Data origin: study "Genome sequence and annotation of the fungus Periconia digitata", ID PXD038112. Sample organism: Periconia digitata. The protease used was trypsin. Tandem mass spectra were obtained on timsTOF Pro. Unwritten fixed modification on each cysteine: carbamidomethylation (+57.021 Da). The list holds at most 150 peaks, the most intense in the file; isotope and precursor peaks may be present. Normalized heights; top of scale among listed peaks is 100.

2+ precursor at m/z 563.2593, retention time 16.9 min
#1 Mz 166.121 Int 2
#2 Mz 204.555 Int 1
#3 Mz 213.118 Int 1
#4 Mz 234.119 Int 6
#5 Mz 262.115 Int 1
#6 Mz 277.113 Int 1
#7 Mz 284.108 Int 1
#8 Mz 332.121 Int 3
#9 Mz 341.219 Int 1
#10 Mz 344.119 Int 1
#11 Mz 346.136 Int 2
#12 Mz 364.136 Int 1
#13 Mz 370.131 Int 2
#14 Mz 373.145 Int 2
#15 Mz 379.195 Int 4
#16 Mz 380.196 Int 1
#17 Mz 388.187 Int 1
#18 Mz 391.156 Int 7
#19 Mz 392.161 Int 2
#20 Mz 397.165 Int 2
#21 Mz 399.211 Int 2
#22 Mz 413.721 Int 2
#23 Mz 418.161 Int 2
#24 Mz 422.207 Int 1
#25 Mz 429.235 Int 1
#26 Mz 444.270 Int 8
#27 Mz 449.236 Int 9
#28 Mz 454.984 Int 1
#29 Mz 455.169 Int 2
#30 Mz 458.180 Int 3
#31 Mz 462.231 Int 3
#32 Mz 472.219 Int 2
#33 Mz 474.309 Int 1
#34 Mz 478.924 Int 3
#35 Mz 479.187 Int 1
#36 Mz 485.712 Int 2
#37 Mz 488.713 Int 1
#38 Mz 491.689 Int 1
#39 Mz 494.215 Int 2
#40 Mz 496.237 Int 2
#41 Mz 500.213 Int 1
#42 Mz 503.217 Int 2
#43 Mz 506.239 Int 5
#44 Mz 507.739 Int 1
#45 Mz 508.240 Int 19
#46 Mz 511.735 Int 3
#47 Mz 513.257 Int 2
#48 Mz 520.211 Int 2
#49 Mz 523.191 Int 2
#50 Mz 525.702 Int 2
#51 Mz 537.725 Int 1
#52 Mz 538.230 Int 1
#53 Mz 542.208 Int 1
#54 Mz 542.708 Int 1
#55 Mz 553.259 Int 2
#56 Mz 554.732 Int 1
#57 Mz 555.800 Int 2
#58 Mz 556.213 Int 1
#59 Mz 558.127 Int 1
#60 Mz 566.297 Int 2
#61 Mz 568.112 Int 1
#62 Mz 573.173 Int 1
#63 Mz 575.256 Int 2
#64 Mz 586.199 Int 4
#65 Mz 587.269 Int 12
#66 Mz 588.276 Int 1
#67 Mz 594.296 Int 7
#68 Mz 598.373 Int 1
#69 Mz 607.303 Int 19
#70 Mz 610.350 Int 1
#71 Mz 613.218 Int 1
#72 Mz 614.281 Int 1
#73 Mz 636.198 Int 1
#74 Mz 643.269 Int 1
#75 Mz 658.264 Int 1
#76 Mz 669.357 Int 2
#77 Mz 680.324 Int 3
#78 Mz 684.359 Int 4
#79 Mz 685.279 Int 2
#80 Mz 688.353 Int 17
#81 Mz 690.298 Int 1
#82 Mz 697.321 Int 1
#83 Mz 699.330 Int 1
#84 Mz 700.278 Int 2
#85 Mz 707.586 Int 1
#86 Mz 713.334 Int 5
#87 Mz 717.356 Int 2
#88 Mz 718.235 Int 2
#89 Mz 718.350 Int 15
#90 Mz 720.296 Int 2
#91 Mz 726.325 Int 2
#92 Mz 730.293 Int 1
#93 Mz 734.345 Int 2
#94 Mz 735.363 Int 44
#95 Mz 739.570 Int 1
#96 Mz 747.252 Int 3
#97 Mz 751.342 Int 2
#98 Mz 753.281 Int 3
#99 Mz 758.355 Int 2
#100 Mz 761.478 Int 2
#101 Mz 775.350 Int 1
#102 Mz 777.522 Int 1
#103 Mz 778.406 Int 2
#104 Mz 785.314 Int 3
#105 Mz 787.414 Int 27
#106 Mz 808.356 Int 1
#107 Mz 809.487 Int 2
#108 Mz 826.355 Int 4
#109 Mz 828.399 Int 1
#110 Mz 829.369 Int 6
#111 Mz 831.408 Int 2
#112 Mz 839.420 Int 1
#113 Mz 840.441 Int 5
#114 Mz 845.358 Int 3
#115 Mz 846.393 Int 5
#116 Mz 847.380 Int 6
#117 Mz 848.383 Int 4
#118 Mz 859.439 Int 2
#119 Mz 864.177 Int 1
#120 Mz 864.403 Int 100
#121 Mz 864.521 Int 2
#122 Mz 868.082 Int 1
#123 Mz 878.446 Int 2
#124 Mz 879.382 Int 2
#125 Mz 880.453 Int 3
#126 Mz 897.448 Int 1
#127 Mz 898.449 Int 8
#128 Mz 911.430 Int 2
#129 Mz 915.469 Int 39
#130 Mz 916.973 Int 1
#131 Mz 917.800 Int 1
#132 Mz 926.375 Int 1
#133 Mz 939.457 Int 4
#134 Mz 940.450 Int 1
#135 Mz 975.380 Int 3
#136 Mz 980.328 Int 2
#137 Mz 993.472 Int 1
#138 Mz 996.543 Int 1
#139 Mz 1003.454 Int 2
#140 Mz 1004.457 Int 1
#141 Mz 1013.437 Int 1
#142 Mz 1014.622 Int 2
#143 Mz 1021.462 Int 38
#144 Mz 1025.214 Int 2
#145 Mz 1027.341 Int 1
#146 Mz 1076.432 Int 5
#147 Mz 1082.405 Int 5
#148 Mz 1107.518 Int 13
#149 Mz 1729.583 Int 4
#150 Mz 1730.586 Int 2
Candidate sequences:
1) NFEQVETMK, probability 99%
Molecular formula: C48H76N12O17S | Calculated mass: 1124.5172 Da | Explained intensity: 36% | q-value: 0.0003 | Organism: Periconia digitata
Peak assignments: 864.403 y7; 735.363 y6; 607.303 y5; 508.240 y4; 391.156 b3; 234.119 a2; 847.380 y7-NH3; 846.393 y7-H2O; 506.239 y8(2+); 379.195 y3; 848.383 y7-NH3 13C; 392.161 b3 13C; 717.356 y6-H2O; 373.145 b3-H2O; 993.472 y8-H2O; 262.115 b2; 730.293 b6-NH3; 380.196 y3 13C